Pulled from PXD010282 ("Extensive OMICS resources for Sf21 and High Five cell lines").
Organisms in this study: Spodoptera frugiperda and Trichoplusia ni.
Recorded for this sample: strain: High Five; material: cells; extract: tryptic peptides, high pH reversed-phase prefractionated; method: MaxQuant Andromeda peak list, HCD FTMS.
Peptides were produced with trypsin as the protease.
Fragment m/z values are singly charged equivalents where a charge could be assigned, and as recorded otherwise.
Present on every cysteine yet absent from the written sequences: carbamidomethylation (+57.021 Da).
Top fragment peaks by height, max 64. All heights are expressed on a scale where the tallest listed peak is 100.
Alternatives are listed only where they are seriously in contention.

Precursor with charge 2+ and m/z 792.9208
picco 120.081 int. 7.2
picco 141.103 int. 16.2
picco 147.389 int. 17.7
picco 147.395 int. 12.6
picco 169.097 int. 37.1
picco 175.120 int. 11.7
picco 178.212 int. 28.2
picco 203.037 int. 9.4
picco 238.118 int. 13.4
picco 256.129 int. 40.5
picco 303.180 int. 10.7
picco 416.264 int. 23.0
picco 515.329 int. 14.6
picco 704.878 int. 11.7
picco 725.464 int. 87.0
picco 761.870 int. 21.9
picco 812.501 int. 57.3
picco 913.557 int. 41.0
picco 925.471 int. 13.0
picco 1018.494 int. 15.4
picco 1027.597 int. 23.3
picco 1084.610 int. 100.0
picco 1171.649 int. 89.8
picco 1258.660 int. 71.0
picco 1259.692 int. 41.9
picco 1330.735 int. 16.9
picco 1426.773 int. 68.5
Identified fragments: 175.120 = y1 +R; 303.180 = y2 +Q; 416.264 = y3 +L; 515.329 = y4 +V; 725.464 = y6 +PI; 812.501 = y7 +S; 913.557 = y8 +T; 1027.597 = y9 +N; 1084.610 = y10 +G; 1171.649 = y11 +S; 1426.773 = y14 +PAS; 256.129 = b3 +ASP; 704.878 = y14-H2O²⁺; 238.118 = b3-H2O; 141.103 = int(PA-CO); 169.097 = int(PA)
Assignment: ASPASSGNTSPIVLQR
How sure: almost certain
Chemical formula: C66H113N21O24; Explained intensity: 72%; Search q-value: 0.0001